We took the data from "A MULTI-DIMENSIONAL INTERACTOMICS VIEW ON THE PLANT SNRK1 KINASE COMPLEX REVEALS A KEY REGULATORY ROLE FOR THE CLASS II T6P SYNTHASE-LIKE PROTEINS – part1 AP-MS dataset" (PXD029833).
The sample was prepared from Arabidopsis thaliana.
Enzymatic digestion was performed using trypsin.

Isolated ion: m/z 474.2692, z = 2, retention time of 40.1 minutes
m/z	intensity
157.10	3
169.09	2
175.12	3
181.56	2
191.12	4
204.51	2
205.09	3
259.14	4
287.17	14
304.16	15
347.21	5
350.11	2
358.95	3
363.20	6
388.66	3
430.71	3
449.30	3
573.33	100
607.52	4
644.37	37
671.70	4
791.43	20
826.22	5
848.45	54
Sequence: VGFAPLTSR - confident, 99%
Mods: none
Molecular formula: C43H70N12O12
Share of listed intensity explained: 86%
Bond coverage: 6 of 8
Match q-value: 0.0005
Neutral mass: 946.524 Da
Specificity: one end was not made by the enzyme
Residues the ladder does not order: P5-L6, T7-S8
What each peak is:
| m/z | ion |
|---|---|
| 573.33 | y5 |
| 848.45 | y8 |
| 644.37 | y6 |
| 791.43 | y7 |
| 304.16 | b3 |
| 287.17 | y5++ |
| 363.20 | y3 |
| 157.10 | b2 |
| 175.12 | y1 |
| 205.09 | int GF |
| 169.09 | int AP |